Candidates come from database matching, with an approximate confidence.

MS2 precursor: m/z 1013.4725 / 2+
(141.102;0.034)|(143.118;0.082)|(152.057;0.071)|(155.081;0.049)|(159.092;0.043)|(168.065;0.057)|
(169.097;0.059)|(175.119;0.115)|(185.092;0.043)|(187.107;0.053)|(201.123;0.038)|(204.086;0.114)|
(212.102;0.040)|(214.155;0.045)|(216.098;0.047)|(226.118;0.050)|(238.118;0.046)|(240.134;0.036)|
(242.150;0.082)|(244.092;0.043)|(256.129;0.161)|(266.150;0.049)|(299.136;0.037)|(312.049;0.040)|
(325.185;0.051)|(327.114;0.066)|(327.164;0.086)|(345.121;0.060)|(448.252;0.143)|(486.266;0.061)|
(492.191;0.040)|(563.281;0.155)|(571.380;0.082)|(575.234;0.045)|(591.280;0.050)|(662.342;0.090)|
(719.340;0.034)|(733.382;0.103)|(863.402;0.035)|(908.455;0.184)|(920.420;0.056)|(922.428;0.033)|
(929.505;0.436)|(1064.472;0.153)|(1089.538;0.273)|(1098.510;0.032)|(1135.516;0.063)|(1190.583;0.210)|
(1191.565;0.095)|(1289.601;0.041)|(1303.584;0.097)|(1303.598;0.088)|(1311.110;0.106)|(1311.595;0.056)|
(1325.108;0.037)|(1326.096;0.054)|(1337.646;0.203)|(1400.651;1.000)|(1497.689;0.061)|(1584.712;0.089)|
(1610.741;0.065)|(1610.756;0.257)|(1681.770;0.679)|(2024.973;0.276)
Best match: VSSAPSC[+57.0215]FTC[+57.0215]PVAVDATTR
Confidence: very strong, 99%
Modifications: carbamidomethylation on C7 and carbamidomethylation on C10
Elemental formula: C84H136N24O30S2
Precursor error: +0.4 ppm
Share of listed intensity explained: 44%
Cleavages seen: 13 of 18
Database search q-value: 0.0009
Taxon: Mus musculus
Order not fixed by the main ion series: V1-S2, S3-A4, P11-V12, A16-T18
Explained peaks: 169.097 is b2-H2O | 175.119 is y1 | 185.092 is internal-PS | 187.107 is b2 | 256.129 is b3-H2O | 327.114 is internal-PSC[+57.0215]-H2O | 327.164 is b4-H2O | 345.121 is internal-PSC[+57.0215] | 448.252 is y4 | 492.191 is internal-PSC[+57.0215]F | 563.281 is y5 | 662.342 is y6 | 733.382 is y7 | 920.420 is y17²⁺ | 929.505 is y9 | 1089.538 is y10 | 1190.583 is y11 | 1337.646 is y12 | 1497.689 is y13 | 1584.712 is y14 | 1681.770 is y15

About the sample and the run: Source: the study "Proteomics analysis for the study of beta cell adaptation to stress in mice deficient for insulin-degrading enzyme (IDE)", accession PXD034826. Organism(s): Mus musculus. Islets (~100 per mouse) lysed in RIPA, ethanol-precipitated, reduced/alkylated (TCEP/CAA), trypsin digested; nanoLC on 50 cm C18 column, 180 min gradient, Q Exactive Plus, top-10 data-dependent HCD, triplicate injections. Conditions of this sample: strain: NOD; material: pancreatic islets. Proteolysis was carried out with trypsin. The peak lists were processed by MaxQuant, which moves fragments of known charge to their 1+ m/z.